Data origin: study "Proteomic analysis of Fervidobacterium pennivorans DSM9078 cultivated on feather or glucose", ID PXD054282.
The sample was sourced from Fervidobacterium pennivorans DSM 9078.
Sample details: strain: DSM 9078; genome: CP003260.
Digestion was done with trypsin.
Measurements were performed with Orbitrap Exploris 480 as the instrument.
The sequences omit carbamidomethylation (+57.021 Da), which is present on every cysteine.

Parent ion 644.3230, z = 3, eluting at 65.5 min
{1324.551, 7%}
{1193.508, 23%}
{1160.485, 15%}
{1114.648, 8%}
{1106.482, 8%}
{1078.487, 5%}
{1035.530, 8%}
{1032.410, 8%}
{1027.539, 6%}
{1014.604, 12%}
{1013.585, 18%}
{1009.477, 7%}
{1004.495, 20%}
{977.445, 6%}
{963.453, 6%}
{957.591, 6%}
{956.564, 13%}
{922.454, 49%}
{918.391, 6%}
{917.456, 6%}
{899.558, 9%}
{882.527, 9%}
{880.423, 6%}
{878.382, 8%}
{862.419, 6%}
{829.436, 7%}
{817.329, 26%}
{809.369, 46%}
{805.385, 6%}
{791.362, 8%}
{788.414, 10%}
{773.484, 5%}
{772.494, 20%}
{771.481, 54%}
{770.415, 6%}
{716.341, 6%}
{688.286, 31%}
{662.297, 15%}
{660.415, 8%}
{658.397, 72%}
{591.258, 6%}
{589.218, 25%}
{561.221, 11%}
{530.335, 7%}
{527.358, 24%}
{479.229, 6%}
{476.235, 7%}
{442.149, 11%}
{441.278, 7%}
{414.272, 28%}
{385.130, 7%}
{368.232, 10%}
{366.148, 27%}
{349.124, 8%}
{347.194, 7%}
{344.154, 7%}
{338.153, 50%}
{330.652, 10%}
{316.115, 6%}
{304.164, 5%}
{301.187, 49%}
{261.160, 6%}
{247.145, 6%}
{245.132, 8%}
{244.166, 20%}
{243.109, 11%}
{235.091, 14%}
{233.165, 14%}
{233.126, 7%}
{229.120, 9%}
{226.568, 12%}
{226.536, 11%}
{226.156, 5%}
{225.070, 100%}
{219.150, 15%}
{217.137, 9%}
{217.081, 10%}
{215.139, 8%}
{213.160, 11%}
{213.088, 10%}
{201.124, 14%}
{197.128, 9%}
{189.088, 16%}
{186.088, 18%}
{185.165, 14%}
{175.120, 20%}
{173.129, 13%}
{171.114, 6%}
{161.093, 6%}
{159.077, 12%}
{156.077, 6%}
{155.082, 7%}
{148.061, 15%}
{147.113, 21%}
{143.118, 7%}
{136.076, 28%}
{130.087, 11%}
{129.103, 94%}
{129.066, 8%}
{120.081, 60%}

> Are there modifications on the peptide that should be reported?
None to report.

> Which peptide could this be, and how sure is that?
SCHGFVETGGQIMILGPK
Confidence: near certain, 99%

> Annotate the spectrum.
imm F 120.081 | y1-H2O+ 129.103 | y1-NH3+ 130.087 | y1+ 147.113 | y2-H2O+ 226.156 | internal GGQ 243.109 | y2+ 244.166 | y3+ 301.187 | internal GFV 304.164 | internal TGGQ 344.154 | b3+ 385.130 | y4+ 414.272 | b4+ 442.149 | y5+ 527.358 | a5+ 561.221 | b5+ 589.218 | y6+ 658.397 | b6+ 688.286 | y7+ 771.481 | b7+ 817.329 | y8-NH3+ 882.527 | b8+ 918.391 | y17++ 922.454 | y9+ 956.564 | y10+ 1013.585 | b10+ 1032.410 | y11+ 1114.648 | b11+ 1160.485

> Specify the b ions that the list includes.
b3, b4, b5, b6, b7, b8, b10 and b11.

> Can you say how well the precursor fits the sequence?
By calculation the m/z is 644.3220, which means an error of +1.6 ppm.

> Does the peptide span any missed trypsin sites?
No.

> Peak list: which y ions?
y1, y2, y3, y4, y5, y6, y7, y9, y10, y11 and y17.